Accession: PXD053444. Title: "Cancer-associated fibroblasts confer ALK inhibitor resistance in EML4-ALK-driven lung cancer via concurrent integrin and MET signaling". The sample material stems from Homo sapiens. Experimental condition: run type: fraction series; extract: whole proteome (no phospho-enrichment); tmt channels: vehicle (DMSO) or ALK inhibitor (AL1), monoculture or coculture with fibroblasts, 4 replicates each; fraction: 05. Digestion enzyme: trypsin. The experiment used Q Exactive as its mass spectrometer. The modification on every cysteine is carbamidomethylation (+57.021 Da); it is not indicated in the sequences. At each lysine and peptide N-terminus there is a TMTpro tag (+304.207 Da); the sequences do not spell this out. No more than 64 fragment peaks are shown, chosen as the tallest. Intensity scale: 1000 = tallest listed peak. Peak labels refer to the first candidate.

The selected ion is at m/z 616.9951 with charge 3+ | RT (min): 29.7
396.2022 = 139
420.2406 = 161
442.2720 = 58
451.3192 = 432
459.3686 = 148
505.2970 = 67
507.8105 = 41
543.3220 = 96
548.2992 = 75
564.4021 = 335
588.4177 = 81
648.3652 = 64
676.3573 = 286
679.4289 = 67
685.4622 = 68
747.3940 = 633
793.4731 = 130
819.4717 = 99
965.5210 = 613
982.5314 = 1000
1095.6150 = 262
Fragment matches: 451.32 (y1 +K) | 564.40 (y2 +I) | 679.43 (y3 +D) | 793.47 (y4 +N) | 965.52 (y6 +GD) | 420.24 (b1 +D) | 548.30 (b3 +AG) | 676.36 (b4 +Q) | 747.39 (b5 +A) | 648.37 (a4)
Ranked matches:
1. DAGQAHGDNDIK, probability 0.99
Monoisotopic mass: 1847.9623 Da; Mass error: +0.6 ppm; Intensity explained: 58%; Backbone bonds with an ion: 9 of 11; Protein: Tudor domain-containing protein 7 (TDRD7, Q8NHU6); Protein positions: 416-427; Species: Homo sapiens; Residues whose order the peaks leave open: A2-G3, G7-D8